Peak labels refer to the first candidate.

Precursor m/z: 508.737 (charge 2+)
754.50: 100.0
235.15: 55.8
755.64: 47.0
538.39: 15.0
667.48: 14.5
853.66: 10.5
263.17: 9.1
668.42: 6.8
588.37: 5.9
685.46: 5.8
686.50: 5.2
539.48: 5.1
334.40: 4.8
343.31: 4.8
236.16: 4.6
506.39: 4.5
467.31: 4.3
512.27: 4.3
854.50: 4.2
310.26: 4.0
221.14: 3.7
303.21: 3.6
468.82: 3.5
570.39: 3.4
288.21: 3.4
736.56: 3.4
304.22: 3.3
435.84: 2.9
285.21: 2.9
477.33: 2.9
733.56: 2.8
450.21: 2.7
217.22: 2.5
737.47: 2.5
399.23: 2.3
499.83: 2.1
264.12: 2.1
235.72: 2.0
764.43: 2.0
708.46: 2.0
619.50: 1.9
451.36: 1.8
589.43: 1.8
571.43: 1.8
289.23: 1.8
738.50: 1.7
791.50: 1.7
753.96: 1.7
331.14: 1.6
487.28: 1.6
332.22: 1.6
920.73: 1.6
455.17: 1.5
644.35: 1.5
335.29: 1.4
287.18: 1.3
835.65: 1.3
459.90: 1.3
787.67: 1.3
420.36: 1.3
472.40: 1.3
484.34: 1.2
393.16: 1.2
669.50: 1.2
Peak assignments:
a2	235.15
b2	263.17
y5^2	334.40
y3	467.31
parent-H2O^2	499.83
y4	538.39
y4+i	539.48
y5	667.48
y5+i	668.42
a6	685.46
y6	754.50
y6+i	755.64
y7	853.66
y7+i	854.50
Candidate: YVSEAYER (confidence 0.99)
PTMs: none; Molecular formula: C45H65N11O16; Intensity explained: 70%; Bond coverage: 5 of 7; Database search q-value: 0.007

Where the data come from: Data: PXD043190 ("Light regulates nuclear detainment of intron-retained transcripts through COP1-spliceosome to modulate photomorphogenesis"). Sample from Arabidopsis thaliana. Proteins were digested with trypsin. Spectra were acquired by HCD fragmentation; the instrument was Orbitrap Fusion. Expect fragment mass errors of up to 0.5 m/z.